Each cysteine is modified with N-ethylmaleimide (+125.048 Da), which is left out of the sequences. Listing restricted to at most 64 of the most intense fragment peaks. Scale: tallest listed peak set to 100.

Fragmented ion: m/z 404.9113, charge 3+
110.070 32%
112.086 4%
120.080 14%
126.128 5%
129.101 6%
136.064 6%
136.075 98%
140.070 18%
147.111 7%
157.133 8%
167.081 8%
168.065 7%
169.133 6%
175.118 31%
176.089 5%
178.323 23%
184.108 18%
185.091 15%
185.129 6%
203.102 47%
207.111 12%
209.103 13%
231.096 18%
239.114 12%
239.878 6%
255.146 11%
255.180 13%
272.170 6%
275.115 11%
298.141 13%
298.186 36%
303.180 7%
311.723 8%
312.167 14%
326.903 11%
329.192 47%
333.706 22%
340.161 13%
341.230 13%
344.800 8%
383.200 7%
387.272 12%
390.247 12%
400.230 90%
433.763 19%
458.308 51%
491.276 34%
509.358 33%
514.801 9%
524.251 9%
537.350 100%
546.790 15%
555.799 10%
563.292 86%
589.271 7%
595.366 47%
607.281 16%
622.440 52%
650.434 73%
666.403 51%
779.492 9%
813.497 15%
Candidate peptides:
#1 ALRPVIYAGPR (almost certain)
Modifications: none
Theoretical neutral mass: 1211.7139 Da
Error: -1.5 ppm
Share of listed intensity explained: 51%
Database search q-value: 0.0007
Observed mass: 1211.712 Da
Order not shown by the fragments: A1-L2, P4-V5
Identified fragments: imm(R-NH3) = 112.09; imm(Y) = 136.08; a2 = 157.13; y1 = 175.12; b2 = 185.13; y2-NH3 = 255.15; y2 = 272.17; y3-NH3 = 312.17; y3 = 329.19; b3 = 341.23; y4-NH3 = 383.20; y4 = 400.23; b8-H2O^2 = 433.76; a5 = 509.36; y9^2 = 514.80; b5 = 537.35; y5 = 563.29; a6 = 622.44; b6 = 650.43; b7 = 813.50

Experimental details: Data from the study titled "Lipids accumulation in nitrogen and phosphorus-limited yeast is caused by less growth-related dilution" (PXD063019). The study's record names Yarrowia lipolytica and Rhodotorula toruloides. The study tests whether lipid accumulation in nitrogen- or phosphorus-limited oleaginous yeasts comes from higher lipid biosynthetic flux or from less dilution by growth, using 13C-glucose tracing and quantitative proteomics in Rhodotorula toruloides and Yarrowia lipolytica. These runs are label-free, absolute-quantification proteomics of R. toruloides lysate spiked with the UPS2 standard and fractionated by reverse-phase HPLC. The sample: strain: IFO0880; material: cells; method: label-free data-dependent acquisition, Orbitrap Fusion Lumos. Proteolytic enzyme: trypsin. For these spectra the fragmentation method was HCD.